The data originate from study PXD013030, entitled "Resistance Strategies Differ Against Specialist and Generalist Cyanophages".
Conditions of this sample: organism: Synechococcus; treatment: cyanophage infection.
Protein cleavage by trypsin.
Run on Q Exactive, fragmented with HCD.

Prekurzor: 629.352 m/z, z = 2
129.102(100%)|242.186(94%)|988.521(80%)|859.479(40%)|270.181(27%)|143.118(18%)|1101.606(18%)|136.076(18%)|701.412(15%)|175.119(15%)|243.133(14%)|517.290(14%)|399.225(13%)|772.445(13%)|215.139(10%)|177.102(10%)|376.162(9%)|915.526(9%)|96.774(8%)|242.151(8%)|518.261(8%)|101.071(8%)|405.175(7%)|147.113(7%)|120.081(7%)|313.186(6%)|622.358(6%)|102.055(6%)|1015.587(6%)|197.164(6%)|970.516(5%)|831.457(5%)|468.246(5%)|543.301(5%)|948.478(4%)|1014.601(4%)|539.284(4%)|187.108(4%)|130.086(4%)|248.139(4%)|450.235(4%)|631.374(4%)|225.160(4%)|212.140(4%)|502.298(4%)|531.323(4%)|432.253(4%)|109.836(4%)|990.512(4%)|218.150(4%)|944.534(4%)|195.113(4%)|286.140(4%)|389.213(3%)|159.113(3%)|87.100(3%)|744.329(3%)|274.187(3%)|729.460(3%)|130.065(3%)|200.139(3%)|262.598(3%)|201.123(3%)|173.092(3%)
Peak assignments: y1 at 175.12, y2 at 274.19, y4 at 517.29, y6 at 701.41, y7 at 772.45, y8 at 859.48, y9 at 988.52, y10 at 1101.61, b2 at 270.18, b3 at 399.23, y9-H2O at 970.52, b4-H2O at 468.25, b5-H2O at 539.28, a1 at 129.10, a2 at 242.19, int(LE-CO) at 215.14, int(ALG) at 242.15, int(LE) at 243.13, int(AALG) at 313.19, Imm-E at 102.06
Peptide call: [Carbamidomethyl]-VLESAALGWVR
Certainty: 85%
Mods: carbamidomethylation on the N-terminus
Chemical formula: C57H92N16O16
Calculated mass: 1256.6877 Da
Bonds covered: 8 of 10
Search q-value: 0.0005